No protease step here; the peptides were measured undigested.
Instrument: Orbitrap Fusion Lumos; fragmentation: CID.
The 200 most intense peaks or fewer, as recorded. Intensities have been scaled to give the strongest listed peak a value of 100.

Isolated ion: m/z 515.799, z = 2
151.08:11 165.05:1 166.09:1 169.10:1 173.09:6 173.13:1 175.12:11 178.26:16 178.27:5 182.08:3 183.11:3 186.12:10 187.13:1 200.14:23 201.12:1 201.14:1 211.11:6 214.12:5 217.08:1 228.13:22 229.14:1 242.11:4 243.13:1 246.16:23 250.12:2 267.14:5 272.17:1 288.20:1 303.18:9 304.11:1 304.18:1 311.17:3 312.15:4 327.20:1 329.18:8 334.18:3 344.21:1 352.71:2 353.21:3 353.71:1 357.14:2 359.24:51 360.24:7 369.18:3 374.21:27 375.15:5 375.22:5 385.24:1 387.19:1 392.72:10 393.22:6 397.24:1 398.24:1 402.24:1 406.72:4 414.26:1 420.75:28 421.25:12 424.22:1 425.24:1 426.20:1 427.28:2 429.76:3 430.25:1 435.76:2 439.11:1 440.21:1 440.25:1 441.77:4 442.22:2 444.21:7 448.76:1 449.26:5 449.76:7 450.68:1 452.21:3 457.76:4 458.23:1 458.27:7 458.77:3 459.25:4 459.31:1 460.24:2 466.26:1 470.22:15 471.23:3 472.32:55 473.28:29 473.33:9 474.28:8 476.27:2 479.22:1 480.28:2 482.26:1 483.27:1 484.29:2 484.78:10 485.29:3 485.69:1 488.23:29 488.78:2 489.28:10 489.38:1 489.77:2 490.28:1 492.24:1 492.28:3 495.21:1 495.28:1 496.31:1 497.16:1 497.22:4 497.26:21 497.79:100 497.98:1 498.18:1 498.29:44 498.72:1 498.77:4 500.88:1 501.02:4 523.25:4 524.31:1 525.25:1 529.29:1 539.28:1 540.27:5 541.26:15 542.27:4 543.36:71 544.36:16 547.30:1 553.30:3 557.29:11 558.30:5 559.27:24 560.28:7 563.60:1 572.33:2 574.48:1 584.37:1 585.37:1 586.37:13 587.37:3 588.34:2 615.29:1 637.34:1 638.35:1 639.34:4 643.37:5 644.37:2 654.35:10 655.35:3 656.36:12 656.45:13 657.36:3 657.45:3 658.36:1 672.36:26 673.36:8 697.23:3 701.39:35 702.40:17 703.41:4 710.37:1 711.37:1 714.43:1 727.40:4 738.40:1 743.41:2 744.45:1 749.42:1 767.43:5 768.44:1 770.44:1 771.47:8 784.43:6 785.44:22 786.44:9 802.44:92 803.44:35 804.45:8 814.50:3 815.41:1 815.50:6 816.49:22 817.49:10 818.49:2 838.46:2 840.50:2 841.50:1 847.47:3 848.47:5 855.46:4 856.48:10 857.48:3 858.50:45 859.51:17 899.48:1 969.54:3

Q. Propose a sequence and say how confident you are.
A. ATSDLAIIAR (confidence 0.99)

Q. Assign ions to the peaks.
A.
173.09 b2+
175.12 y1+
242.11 b3-H2O+
246.16 y2+
304.11 internal TSD
357.14 b4-H2O+
359.24 y3+
360.24 y3+ iso1
375.15 b4+
387.19 internal SDLA
420.75 y8-H2O++
421.25 y8-H2O++ iso1
429.76 y8++
460.24 a5+
470.22 b5-H2O+
471.23 b5-H2O+ iso1
472.32 y4+
473.33 y4+ iso1
480.28 y9++
488.23 b5+
541.26 b6-H2O+
542.27 b6-H2O+ iso1
543.36 y5+
544.36 y5+ iso1
559.27 b6+
560.28 b6+ iso1
654.35 b7-H2O+
655.35 b7-H2O+ iso1
656.45 y6+
657.45 y6+ iso1
672.36 b7+
673.36 b7+ iso1
767.43 b8-H2O+
768.44 b8-H2O+ iso1
771.47 y7+
785.44 b8+
786.44 b8+ iso1
838.46 b9-H2O+
840.50 y8-H2O+
841.50 y8-H2O+ iso1
856.48 b9+
857.48 b9+ iso1
858.50 y8+
859.51 y8+ iso1

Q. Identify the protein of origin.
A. Pre-mRNA-splicing factor ATP-dependent RNA helicase PRP16 (DHX38, Q92620), residues 436 to 445.

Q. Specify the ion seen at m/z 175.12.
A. Assignment for m/z 175.12: y1+, i.e. the last residue (R), charge 1+.

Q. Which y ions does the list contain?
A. y1, y2, y3, y4, y5, y6, y7, y8 and y9.